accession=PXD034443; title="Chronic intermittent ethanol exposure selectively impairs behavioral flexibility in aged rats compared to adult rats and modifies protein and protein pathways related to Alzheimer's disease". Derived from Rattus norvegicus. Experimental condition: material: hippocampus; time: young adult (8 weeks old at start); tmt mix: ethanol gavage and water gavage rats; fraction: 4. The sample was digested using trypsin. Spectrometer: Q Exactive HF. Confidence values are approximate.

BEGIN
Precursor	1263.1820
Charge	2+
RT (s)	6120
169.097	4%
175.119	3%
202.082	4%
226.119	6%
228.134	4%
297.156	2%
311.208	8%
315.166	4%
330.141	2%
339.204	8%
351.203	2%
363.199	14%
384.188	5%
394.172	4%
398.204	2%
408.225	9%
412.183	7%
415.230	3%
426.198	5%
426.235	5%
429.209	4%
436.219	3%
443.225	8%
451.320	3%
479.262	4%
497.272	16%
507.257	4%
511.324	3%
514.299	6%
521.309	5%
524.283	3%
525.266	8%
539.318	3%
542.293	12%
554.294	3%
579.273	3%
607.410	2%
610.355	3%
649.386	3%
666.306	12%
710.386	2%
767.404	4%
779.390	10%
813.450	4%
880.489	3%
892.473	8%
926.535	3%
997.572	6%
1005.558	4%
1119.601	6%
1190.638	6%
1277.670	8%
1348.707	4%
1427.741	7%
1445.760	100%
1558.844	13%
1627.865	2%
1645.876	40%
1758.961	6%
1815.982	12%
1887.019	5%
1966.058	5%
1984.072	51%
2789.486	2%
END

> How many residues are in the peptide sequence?
26 residues.

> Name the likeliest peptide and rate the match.
#1 VGASNLPAGISLPASANLLLSTDSTR (high, 99%)

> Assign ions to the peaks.
175.119 y1; 363.199 y3; 579.273 y5; 666.306 y6; 779.390 y7; 892.473 y8; 1005.558 y9; 1119.601 y10; 1190.638 y11; 1277.670 y12; 1348.707 y13; 1445.760 y14; 1558.844 y15; 1645.876 y16; 1758.961 y17; 1815.982 y18; 1887.019 y19; 1984.072 y20; 228.134 b3; 315.166 b4; 429.209 b5; 542.293 b6; 710.386 b8; 767.404 b9; 880.489 b10; 1427.741 y14-H2O; 1627.865 y16-H2O; 1966.058 y20-H2O; 297.156 b4-H2O; 412.183 b5-NH3; 524.283 b6-H2O; 525.266 b6-NH3; 514.299 a6; 169.097 PA internal; 202.082 SN internal; 226.119 PAG internal; 330.141 GASN internal; 339.204 LPAG internal; 426.235 PAGIS internal; 539.318 PAGISL internal; 554.294 PASANL internal

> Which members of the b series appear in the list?
b3, b4, b5, b6, b8, b9 and b10.

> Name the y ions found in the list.
y1, y3, y5, y6, y7, y8, y9, y10, y11, y12, y13, y14, y15, y16, y17, y18, y19 and y20.